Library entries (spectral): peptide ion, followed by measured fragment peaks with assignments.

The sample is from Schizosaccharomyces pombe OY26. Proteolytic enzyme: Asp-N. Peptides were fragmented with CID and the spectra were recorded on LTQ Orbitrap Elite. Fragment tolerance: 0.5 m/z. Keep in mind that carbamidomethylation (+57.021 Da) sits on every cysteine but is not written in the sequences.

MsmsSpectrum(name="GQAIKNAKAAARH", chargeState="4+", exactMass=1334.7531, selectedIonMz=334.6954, m_z=[110.05,129.04,152.00,156.04,157.10,169.03,185.13,186.07,217.09,221.02,240.98,245.09,263.13,278.87,280.44,286.13,288.84,291.08,292.14,294.02,296.14,299.04,302.33,303.44,304.41,305.10,307.22,308.21,309.44,338.79,360.77,362.89,369.77,371.48,375.53,377.25,378.72,380.26,380.99,382.59,383.30,384.49,386.27,387.48,388.19,388.88,394.50,397.05,399.84,400.49,408.81,409.63,411.50,415.33,415.98,419.92,421.48,442.33,445.04,454.41,484.05,498.36,507.45,525.35], intensity=[0.04,0.07,0.04,0.06,0.07,0.08,0.03,0.08,0.04,0.03,0.08,0.04,0.06,0.02,0.05,0.02,0.04,0.03,0.03,0.03,0.02,0.04,0.03,0.03,0.02,0.03,0.03,0.02,0.03,0.08,0.17,0.05,0.07,0.02,0.03,0.03,0.06,0.24,0.03,0.04,0.07,1.00,0.02,0.02,0.03,0.08,0.12,0.02,0.04,0.02,0.12,0.06,0.03,0.04,0.02,0.11,0.18,0.03,0.02,0.05,0.17,0.04,0.04,0.06], label=["imm H","","","y1","","b2-NH3","","b2","","","","","","","","","","","","","","","","","","","","","","","y10^3+","","","","","","","","","","y3","y11^3+","","","","","b12^3+","","","","","","","","","y8^2+","","","","","y9^2+","b5","","y5"])
Probability: 0.99